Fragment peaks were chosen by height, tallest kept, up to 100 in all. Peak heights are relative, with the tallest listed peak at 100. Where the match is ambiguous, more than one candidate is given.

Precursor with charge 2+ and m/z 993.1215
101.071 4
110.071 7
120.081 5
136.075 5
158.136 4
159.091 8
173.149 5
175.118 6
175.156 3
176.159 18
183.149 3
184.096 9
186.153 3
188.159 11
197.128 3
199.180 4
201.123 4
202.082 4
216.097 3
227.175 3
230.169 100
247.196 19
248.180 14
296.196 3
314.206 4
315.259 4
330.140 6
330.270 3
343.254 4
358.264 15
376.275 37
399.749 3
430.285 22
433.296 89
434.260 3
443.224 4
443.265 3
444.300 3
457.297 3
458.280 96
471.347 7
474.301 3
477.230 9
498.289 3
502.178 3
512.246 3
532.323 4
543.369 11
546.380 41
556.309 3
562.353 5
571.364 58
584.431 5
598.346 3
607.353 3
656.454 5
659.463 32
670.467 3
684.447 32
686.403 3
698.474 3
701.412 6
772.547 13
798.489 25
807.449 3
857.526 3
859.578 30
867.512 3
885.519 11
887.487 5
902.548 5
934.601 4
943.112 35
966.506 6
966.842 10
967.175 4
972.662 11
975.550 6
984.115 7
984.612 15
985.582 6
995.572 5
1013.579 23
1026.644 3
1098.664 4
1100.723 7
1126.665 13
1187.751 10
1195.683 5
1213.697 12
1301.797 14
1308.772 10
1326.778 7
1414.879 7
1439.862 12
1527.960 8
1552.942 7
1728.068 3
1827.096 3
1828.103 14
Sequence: [+229.1629]-K[+100.0160]LINSQISLLIGK[+229.1629]
Certainty: 0.90
Molecular formula: C85[13C]8H163N19[15N]2O25
Precursor mass error: -2.7 ppm
Cleavages seen: 12 of 12
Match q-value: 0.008
Organism: Mus musculus
Observed mass: 1984.228 Da
Order taken from the database: none
Labelled peaks:
- imm Q, 101.071
- internal-LI-CO, 199.180
- internal-IS, 201.123
- internal-NS, 202.082
- internal-SQ, 216.097
- internal-LI, 227.175
- tag ion, 230.169
- internal-ISL-H2O, 296.196
- internal-ISL, 314.206
- internal-NSQ, 330.140
- y1-H2O, 358.264
- y1, 376.275
- a1, 430.285
- y2, 433.296
- internal-INSQ, 443.224
- b1, 458.280
- b6-H2O++, 498.289
- a2, 543.369
- y3, 546.380
- b2, 571.364
- b8-H2O++, 598.346
- b8++, 607.353
- a3, 656.454
- y4, 659.463
- b3, 684.447
- y5, 772.547
- b4, 798.489
- a5, 857.526
- y6, 859.578
- b5-H2O, 867.512
- b5, 885.519
- y7, 972.662
- p-H2O++, 984.115
- p-NH3++, 984.612
- a6, 985.582
- b6-H2O, 995.572
- b6, 1013.579
- a7, 1098.664
- y8, 1100.723
- b7, 1126.665
- y9, 1187.751
- b8-H2O, 1195.683
- b8, 1213.697
- y10, 1301.797
- b9-H2O, 1308.772
- b9, 1326.778
- y11, 1414.879
- b10, 1439.862
- y12, 1527.960
- b11, 1552.942

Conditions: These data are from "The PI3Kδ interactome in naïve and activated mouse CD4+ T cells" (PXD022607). Sample origin: Mus musculus. Sample conditions: material: CD4+ T cell blasts; extract: streptavidin affinity purification; mixed: p110δ-AviTag vs control pull-down, unstimulated vs TCR-stimulated. The protein sample was treated with trypsin for digestion. Fragmentation by HCD; spectra measured on Q Exactive Plus.